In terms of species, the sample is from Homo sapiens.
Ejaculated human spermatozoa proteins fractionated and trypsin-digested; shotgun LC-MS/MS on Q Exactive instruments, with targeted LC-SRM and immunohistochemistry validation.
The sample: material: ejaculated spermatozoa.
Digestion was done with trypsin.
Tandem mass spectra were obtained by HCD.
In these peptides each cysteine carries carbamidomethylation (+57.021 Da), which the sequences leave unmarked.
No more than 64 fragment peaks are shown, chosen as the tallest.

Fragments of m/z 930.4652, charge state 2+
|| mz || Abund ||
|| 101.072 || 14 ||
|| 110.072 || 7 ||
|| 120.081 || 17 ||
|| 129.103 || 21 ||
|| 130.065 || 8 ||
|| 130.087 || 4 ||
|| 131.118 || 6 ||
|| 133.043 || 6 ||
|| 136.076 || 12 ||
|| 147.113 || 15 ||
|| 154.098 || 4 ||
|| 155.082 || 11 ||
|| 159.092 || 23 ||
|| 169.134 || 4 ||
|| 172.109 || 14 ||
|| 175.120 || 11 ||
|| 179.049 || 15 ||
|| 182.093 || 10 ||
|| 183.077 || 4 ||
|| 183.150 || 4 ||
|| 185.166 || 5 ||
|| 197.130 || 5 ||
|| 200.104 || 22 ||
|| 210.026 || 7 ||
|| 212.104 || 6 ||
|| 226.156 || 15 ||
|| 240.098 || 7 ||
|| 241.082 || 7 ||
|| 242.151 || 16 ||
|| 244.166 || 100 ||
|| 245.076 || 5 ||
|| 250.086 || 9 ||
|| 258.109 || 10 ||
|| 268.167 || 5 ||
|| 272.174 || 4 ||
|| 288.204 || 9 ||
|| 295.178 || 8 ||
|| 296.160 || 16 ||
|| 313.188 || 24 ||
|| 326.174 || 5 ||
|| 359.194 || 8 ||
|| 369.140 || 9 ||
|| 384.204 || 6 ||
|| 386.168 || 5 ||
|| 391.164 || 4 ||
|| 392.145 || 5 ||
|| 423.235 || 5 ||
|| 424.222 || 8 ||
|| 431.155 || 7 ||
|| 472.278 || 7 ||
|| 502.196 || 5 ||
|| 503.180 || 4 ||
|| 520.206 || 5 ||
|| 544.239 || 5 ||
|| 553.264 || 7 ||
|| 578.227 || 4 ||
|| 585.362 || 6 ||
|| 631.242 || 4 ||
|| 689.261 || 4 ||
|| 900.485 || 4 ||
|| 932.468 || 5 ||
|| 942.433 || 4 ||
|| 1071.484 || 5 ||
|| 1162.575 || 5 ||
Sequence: QALQEQFDEWILDPK
Probability: 99%
Alternative assignments: nothing close
Modifications: none; Formula: C85H126N20O27; Theoretical neutral mass: 1858.9101 Da; Explained intensity: 71%; Bonds covered: 9 of 14; Protein: EF-hand calcium-binding domain-containing protein 5 (EFCAB5, A4FU69); Taxon: Homo sapiens; Order taken from the database: Q1-A2, Q4-Q6, F7-D8, E9-W10
Marked peaks: {"a1": 101.072, "immonium F": 120.081, "y1-H2O": 129.103, "y1-NH3": 130.087, "y1": 147.113, "immonium W": 159.092, "a2": 172.109, "b2-H2O": 182.093, "b2-NH3": 183.077, "b2": 200.104, "y2-H2O": 226.156, "int QE-H2O": 240.098, "int LQ": 242.151, "y2": 244.166, "int DE": 245.076, "int QE": 258.109, "b3-H2O": 295.178, "b3-NH3": 296.160, "b3": 313.188, "int LDP": 326.174, "y3": 359.194, "int QEQ": 386.168, "int QFD": 391.164, "int FDE": 392.145, "b4-H2O": 423.235, "b4-NH3": 424.222, "int DEW": 431.155, "y4": 472.278, "int EQFD": 520.206, "int DEWI": 544.239, "b5-NH3": 553.264, "int FDEW": 578.227, "y5": 585.362, "y7": 900.485, "b8-H2O": 942.433, "b9-H2O": 1071.484, "y9": 1162.575}